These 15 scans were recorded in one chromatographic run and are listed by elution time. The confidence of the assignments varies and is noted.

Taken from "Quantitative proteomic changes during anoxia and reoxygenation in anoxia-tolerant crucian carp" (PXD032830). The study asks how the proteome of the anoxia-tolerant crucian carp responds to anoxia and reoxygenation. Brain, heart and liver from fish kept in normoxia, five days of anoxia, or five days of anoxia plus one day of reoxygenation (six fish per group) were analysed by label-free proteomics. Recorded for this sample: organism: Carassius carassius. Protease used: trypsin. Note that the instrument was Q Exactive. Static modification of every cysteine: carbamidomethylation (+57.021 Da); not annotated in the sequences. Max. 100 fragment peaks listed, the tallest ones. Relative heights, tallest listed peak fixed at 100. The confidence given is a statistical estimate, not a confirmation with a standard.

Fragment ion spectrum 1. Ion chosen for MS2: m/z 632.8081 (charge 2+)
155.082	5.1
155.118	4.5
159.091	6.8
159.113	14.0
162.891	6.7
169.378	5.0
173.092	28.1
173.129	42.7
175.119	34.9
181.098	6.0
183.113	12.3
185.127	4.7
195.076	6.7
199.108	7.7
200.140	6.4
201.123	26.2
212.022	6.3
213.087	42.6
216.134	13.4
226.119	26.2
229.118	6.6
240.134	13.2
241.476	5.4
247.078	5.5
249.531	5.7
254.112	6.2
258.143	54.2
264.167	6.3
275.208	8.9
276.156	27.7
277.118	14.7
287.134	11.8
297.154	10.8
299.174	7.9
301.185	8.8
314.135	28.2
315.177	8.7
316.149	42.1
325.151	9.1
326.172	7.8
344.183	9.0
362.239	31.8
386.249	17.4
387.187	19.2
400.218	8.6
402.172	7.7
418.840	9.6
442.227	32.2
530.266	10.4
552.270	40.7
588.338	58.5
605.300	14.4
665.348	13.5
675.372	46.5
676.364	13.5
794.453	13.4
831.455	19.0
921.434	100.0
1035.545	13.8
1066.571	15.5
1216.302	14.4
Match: [+42.0106]-TSLDMSPESKK
Conf.: 0.70
Competing matches: something else - 0.30
Fragment annotation: 275.208 y2+, 362.239 y3+, 588.338 y5+, 675.372 y6+, 921.434 y8+, 344.183 b3+, 552.270 y10-H2O++, 213.087 b2-H2O+, 326.172 b3-H2O+, 314.135 internal SPE, 316.149 internal SLD

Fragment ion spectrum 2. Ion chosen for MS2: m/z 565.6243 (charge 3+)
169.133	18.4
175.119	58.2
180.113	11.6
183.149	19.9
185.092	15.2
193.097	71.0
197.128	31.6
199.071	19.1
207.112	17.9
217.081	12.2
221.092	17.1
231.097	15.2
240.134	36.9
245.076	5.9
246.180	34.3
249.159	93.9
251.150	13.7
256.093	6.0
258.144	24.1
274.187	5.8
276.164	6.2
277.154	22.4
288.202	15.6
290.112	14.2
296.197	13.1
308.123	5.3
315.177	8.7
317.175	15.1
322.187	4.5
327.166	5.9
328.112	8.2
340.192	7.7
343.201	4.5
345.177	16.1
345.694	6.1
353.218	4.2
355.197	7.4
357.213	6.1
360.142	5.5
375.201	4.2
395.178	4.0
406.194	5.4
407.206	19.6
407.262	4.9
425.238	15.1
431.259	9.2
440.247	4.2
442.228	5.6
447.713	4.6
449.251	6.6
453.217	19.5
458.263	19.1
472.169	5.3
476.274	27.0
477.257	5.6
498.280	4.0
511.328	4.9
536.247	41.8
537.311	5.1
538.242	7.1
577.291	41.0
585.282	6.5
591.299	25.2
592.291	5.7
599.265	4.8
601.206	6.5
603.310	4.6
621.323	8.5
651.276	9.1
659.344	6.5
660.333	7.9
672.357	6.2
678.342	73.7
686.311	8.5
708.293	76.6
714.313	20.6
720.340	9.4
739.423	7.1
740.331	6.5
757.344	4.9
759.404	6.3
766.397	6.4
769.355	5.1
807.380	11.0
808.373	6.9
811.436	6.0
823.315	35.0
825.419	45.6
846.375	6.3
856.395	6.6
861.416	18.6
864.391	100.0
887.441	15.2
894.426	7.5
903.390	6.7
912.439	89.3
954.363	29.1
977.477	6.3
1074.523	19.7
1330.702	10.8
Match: YLEKSPLGSEDTEVK
Conf.: 0.90
Fragment annotation: 246.180 y2+, 476.274 y4+, 591.299 y5+, 720.340 y6+, 807.380 y7+, 864.391 y8+, 977.477 y9+, 1074.523 y10+, 766.397 y14++, 277.154 b2+, 406.194 b3+, 621.323 b5+, 357.213 y3-H2O+, 458.263 y4-H2O+, 395.178 y7-H2O++, 846.375 y8-H2O+, 603.310 b5-H2O+, 249.159 a2+, 240.134 internal LGS-H2O, 258.144 internal LGS, 327.166 internal EKS-H2O, 345.177 internal EKS, 355.197 internal SPLG, 442.228 internal EKSP, 599.265 internal PLGSED

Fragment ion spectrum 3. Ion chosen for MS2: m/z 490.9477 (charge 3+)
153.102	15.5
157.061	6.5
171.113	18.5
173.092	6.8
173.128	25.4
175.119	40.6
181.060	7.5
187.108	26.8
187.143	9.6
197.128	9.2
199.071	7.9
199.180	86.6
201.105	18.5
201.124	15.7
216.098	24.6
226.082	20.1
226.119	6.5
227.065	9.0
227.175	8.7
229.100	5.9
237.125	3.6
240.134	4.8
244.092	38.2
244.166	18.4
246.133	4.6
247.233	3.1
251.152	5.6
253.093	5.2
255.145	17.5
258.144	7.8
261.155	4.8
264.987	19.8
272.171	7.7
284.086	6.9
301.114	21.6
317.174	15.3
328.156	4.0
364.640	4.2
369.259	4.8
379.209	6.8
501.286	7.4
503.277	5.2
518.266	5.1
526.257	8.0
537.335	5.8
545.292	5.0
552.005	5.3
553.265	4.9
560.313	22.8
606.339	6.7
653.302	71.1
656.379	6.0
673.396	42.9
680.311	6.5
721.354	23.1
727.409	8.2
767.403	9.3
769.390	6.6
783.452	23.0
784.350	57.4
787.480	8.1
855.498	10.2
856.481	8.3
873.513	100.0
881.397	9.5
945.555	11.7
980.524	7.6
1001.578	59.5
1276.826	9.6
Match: IINEGASILRQEK
Conf.: 0.85
Competing matches: something else - 0.15
Fragment annotation: 560.313 y4+, 673.396 y5+, 873.513 y7+, 1001.578 y9+, 501.286 y9++, 227.175 b2+, 258.144 y2-H2O+, 855.498 y7-H2O+, 856.481 y7-NH3+, 199.180 a2+, 216.098 internal GAS, 301.114 internal NEG

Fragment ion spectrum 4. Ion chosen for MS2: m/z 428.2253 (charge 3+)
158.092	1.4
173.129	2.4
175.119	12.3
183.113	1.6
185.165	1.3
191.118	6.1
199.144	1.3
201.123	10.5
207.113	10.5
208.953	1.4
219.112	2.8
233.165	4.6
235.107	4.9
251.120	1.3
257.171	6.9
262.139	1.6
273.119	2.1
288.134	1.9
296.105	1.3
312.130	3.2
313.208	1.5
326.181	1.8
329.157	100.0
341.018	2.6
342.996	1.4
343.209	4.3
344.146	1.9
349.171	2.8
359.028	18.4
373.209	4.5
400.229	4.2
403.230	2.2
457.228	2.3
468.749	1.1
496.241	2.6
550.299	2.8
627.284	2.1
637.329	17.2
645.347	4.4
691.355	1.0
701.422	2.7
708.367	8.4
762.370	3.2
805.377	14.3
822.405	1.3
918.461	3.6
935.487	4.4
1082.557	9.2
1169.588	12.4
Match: not identified

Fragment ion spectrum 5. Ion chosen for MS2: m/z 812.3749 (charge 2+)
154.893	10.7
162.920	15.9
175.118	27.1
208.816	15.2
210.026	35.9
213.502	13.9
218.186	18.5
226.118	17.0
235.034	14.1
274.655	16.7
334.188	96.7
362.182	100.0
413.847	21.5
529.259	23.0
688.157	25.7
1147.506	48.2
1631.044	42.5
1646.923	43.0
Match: no confident match

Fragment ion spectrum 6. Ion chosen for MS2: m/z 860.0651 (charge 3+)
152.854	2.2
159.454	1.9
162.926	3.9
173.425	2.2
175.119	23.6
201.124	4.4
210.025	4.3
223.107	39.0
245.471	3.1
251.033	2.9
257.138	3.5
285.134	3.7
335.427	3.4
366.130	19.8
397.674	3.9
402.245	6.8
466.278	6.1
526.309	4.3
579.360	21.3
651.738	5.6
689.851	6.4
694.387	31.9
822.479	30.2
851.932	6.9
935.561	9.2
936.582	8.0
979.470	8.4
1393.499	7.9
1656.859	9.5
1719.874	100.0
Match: SYDATTHFETTCNDIKDIYKR
Conf.: 0.90
Fragment annotation: 175.119 y1+, 466.278 y3+, 579.360 y4+, 694.387 y5+, 822.479 y6+, 935.561 y7+, 366.130 b3+, 223.107 a2+, 257.138 internal HF-CO, 285.134 internal HF

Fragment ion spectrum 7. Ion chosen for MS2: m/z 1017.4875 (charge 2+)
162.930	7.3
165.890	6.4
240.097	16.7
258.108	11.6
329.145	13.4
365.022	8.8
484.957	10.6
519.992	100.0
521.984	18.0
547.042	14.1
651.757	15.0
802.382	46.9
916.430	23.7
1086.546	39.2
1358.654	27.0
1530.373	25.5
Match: AAEQIYGSQGINPQECLR
Conf.: 0.60
Competing matches: something else - 0.40
Fragment annotation: 802.382 y6+, 916.430 y7+, 1086.546 y9+, 1358.654 y12+, 329.145 internal AEQ

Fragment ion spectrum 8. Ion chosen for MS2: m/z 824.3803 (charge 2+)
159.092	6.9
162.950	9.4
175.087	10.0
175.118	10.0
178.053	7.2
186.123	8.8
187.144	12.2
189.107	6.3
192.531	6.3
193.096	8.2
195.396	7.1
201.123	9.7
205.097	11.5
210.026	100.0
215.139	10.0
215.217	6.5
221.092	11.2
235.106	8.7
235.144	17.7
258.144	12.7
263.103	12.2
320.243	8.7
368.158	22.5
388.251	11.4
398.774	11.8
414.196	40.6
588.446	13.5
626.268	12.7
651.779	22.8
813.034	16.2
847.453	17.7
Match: unassigned

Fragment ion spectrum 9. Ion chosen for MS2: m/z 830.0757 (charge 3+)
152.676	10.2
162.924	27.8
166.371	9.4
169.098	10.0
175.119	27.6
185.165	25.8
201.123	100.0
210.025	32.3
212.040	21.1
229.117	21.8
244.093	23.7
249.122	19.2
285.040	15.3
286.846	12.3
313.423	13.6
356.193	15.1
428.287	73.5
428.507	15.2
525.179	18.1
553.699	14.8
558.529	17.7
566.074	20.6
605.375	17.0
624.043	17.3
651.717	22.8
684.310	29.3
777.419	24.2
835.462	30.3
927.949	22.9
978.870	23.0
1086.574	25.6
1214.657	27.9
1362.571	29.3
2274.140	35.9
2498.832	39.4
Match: DLSQDQMDEVLKNHTEIVFAR
Conf.: 0.90
Fragment annotation: 175.119 y1+, 605.375 y5+, 835.462 y7+, 1086.574 y9+, 1214.657 y10+, 229.117 b2+, 201.123 a2+

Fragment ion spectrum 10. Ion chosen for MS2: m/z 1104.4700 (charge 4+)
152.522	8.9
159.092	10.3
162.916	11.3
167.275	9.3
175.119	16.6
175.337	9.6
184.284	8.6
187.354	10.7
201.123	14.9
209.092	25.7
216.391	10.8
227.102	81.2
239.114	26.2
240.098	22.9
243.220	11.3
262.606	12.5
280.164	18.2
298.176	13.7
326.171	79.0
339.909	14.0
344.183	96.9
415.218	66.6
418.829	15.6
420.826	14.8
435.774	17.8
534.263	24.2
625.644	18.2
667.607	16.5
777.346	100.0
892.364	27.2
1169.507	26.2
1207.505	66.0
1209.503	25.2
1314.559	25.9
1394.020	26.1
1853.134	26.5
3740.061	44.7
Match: [+42.0106]-TTVAAEYEHMDIQQQYQESVNNRWEDEWDNENSSAR
Conf.: 0.60
Competing matches: something else - 0.40
Fragment annotation: 175.119 y1+, 534.263 y5+, 777.346 y7+, 892.364 y8+, 1207.505 y10+, 1314.559 y21++, 344.183 b3+, 415.218 b4+, 227.102 b2-H2O+, 326.171 b3-H2O+, 201.123 internal TV, 159.092 immonium W

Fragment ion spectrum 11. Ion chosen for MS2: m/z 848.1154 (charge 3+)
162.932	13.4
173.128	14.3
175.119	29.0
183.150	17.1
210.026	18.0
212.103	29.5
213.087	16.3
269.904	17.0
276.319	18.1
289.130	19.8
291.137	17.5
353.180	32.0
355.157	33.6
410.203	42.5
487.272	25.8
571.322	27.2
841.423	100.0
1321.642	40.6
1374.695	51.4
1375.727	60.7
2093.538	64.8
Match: CKVVPAADIITPNQFEAELLTGR
Conf.: 0.60
Competing matches: something else - 0.40
Fragment annotation: 175.119 y1+, 1374.695 y12+, 289.130 b2+, 487.272 b4+, 841.423 b8+

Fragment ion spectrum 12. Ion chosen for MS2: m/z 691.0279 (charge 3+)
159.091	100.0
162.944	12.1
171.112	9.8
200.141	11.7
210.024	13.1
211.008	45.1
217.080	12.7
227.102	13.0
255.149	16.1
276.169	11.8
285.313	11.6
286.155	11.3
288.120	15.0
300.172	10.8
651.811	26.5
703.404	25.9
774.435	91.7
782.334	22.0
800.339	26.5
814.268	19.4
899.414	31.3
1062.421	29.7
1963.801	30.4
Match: TPEQGADTVVWLAVSEAAVK
Conf.: 0.60
Competing matches: something else - 0.40
Fragment annotation: 703.404 y7+, 774.435 y8+, 800.339 b8+, 899.414 b9+, 782.334 b8-H2O+, 171.112 a2+, 217.080 internal DT, 227.102 internal PE, 286.155 internal VW, 288.120 internal ADT, 300.172 internal WL, 159.091 immonium W

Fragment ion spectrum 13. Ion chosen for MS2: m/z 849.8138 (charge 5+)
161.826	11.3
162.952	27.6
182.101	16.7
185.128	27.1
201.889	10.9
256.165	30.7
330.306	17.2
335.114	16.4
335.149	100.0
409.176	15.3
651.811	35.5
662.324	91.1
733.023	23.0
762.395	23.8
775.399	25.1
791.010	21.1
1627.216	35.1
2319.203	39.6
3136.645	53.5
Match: VLDFHHPHQLLEGMEGFNLELSDQPESLEQILVDCR
Conf.: 0.60
Competing matches: something else - 0.40
Fragment annotation: 335.149 y2+, 662.324 y5+, 775.399 y6+, 762.395 b13++

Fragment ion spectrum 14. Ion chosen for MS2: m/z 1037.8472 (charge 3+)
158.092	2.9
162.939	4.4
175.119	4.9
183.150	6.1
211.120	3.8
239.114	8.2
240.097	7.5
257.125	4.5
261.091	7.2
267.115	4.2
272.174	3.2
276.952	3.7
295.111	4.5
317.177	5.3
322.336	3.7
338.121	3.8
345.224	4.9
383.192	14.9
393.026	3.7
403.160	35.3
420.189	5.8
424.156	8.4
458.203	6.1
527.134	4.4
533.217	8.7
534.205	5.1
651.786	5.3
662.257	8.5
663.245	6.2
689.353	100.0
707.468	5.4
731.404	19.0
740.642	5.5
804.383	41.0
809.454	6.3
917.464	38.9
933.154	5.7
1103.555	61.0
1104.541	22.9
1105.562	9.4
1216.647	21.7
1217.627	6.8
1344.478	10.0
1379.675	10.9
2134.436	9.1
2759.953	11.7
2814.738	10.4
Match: QMYLELPQGDKVQAMYIWIDGTGEGLR
Conf.: 0.90
Fragment annotation: 175.119 y1+, 345.224 y3+, 689.353 y7+, 804.383 y8+, 917.464 y9+, 1103.555 y10+, 1216.647 y11+, 1379.675 y12+, 158.092 y1-NH3+, 267.115 internal MY-CO, 295.111 internal MY

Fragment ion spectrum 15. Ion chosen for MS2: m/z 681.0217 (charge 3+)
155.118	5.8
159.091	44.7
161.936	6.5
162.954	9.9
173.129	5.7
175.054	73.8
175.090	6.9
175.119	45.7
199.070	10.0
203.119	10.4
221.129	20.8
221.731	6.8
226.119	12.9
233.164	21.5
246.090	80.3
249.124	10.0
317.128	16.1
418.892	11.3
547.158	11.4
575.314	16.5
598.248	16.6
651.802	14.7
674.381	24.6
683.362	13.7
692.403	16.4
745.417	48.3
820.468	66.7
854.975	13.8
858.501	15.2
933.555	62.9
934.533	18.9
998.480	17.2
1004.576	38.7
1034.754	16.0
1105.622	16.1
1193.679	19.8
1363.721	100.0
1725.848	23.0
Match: unidentified